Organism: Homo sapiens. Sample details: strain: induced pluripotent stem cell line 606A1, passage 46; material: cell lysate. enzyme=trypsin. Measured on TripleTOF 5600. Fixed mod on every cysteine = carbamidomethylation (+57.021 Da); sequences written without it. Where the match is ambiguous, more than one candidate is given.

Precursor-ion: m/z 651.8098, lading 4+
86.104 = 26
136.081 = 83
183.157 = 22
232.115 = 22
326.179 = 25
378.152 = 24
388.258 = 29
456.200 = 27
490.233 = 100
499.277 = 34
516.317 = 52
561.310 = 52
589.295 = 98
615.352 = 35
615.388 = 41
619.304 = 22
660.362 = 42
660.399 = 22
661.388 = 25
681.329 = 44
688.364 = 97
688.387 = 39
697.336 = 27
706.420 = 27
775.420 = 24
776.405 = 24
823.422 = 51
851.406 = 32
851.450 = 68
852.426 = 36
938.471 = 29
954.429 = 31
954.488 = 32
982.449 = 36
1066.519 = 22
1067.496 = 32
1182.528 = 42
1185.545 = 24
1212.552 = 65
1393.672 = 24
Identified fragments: y3 388.26; b4 490.23; y4 516.32; y5 615.39; b6 688.39; y6 775.42; b7 851.45; y7 938.47; b9-NH3 1066.52; y9 1182.53; b10 1212.55
Sequence: RGFEVVYMTEPIDEYCVQQLK
Chance of being right: 99%
Chemical formula: C116H178N28O36S2 | Calculated monoisotopic mass: 2603.2400 Da | Explained intensity: 32% | Protein: Heat shock protein HSP 90-beta (HSP90AB1, P08238) | Position in protein: 506-526 | Taxon: Homo sapiens | Precursor neutral mass: 2603.210 Da